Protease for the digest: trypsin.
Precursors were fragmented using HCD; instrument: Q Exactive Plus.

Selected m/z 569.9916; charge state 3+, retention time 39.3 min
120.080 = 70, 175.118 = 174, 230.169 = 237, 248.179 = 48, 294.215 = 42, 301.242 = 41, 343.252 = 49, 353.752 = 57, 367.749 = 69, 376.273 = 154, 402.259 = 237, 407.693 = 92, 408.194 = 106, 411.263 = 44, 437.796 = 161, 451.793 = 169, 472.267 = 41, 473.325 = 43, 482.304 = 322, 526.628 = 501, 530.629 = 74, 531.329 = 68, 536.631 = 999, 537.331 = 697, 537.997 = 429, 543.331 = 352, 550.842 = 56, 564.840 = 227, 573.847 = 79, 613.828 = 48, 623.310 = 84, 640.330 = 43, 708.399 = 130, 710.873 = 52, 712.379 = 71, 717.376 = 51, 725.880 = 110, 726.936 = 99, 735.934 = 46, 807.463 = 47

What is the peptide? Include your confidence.
(+229.16)-K(+229.16)FS(+79.97)VPEPPLR
Confidence: confident

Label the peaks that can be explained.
{"y1": 175.118, "y4": 482.304, "y6": 708.399, "y7": 807.463, "b1++": 294.215, "b2++": 367.749, "b6++": 613.828, "b8++": 710.873, "b3-H3PO4++": 402.259, "b4-H3PO4++": 451.793, "b6-H3PO4++": 564.840, "precursor-H3PO4+++": 537.331, "F immonium": 120.080, "tag ion": 230.169}

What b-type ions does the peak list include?
b1, b2, b6 and b8.

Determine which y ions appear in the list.
y1, y4, y6 and y7.

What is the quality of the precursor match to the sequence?
The calculated m/z equals 569.9915; accordingly, the error equals +0.2 ppm.

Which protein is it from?
Ankyrin repeat and sterile alpha motif domain-containing protein 1B (anks1b, A5PMU4), residues 630 to 639.